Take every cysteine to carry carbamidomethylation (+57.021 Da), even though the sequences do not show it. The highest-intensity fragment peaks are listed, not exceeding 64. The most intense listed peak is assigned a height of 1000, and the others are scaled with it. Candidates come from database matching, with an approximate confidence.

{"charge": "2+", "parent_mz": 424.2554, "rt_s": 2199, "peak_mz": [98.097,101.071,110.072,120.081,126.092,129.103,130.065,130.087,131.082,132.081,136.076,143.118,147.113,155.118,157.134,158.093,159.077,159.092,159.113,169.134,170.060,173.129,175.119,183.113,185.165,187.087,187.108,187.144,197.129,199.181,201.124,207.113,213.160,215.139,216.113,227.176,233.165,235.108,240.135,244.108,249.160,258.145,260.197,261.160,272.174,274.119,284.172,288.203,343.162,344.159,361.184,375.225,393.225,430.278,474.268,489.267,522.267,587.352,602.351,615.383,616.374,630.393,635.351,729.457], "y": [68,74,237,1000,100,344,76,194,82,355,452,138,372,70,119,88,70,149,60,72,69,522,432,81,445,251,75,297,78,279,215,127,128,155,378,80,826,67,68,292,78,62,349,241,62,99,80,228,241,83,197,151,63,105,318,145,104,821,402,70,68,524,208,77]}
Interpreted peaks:
120.081 imm. F
158.093 y1-NH3+
175.119 y1+
233.165 a2+
261.160 b2+
474.268 y4+
489.267 b4+
587.352 y5+
602.351 b5+
Peptide call: FLIDLAR, probability 0.30; or FILDALR, probability 0.10; or FLLDALR, probability 0.10; or FLIDALR, probability 0.10
Neutral mass: 846.496 Da

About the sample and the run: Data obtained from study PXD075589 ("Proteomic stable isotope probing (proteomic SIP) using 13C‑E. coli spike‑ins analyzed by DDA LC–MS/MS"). The sample: organism: mouse gut microbiome with Escherichia coli spike-in; material: feces peptides spiked with E. coli peptides; treatment: 13C-labeled E. coli peptide spike-in; dose: 2 atom% 13C. Digest: trypsin. Note that the data were acquired on Orbitrap Fusion with HCD fragmentation.